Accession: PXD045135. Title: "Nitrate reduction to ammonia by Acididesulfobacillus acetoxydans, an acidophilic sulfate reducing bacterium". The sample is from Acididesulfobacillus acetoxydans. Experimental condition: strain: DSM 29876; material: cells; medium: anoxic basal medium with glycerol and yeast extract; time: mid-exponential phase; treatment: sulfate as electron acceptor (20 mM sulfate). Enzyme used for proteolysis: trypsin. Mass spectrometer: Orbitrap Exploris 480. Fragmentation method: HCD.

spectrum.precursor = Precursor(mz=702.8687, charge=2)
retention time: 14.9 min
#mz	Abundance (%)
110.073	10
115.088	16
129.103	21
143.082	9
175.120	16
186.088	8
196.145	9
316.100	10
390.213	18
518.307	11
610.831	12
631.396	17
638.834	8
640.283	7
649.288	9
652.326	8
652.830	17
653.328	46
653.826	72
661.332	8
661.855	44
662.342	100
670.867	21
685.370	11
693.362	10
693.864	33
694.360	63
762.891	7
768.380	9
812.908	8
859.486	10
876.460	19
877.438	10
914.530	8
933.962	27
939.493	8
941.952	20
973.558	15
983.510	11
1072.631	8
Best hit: QGM(ox)VNDILKGTGR
Estimated confidence: 99%
Calculated mass: 1403.7191 Da; Precursor error: +2.7 ppm; Cleavages seen: 9 of 12; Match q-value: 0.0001; From protein: Oligopeptide-binding protein AppA (DEACI_0156, A0A8S0X2W0); Observed mass: 1403.723 Da; Order not shown by the fragments: D6-I7, G10-G12
Matched peaks: y(1) at 175.120, b(2) at 186.088, b(3)-NH3 at 316.100, y(4) at 390.213, y(5) at 518.307, y(6) at 631.396, y(12)++ at 638.834, precursor-H2O++ at 693.864, precursor-NH3++ at 694.360, y(8) at 859.486, y(9) at 973.558, y(10) at 1072.631